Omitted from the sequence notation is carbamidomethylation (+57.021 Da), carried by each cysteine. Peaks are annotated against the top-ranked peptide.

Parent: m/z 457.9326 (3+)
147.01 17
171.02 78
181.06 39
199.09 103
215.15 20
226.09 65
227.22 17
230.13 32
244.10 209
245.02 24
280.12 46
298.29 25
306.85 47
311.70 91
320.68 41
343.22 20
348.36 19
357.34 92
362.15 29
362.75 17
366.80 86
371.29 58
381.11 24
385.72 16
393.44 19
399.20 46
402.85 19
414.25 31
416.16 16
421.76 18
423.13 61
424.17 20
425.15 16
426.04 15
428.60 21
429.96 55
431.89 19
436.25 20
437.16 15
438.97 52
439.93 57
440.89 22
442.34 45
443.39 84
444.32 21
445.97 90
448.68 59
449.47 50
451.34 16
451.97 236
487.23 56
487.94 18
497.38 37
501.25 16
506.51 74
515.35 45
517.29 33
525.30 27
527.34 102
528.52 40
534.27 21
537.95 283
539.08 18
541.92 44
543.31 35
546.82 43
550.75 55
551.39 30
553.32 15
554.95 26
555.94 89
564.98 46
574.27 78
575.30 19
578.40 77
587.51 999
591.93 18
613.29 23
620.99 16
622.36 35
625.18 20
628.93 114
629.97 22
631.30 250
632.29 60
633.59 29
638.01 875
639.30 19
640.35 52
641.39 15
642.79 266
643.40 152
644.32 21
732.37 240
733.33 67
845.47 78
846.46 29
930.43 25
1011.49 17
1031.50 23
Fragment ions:
244.10 → y2 +PK
517.29 → y5 +SSV
574.27 → y6 +G
631.30 → y7 +G
732.37 → y8 +T
366.80 → y8^2
845.47 → y9 +I
487.23 → y10^2 +K
537.95 → y11^2 +T
587.51 → y12^2 +V
638.01 → y13^2 +T
199.09 → b2 +PT
298.29 → b3 +V
399.20 → b4 +T
527.34 → b5 +K
640.35 → b6 +I
515.35 → b11^2
226.09 → y2-H2O
628.93 → y13-H2O^2
181.06 → b2-H2O
280.12 → b3-H2O
622.36 → b6-H2O
311.70 → b6-H2O^2
555.94 → b12-H2O^2
451.97 → p-H2O^3
528.52 → b5 M+1
575.30 → y6 M+1
632.29 → y7 M+1
641.39 → b6 M+1
733.33 → y8 M+1
846.46 → y9 M+1
Peptide call: PTVTKITGGSSVPK (prob. 99%)
Mods: none | Elemental formula: C60H106N16O20 | Monoisotopic mass: 1370.7769 Da | Precursor error: -0.7 ppm | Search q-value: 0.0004 | Order not shown by the fragments: P13-K14

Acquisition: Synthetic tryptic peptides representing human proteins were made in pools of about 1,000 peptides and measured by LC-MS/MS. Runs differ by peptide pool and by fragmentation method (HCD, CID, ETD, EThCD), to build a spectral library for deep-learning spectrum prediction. Sample conditions: run type: standard; material: synthetic tryptic peptide pool. Spectra were recorded on Orbitrap Fusion ETD using CID fragmentation. The fragment scans are low resolution (about ±0.5 m/z). The sample consists of synthetic peptides.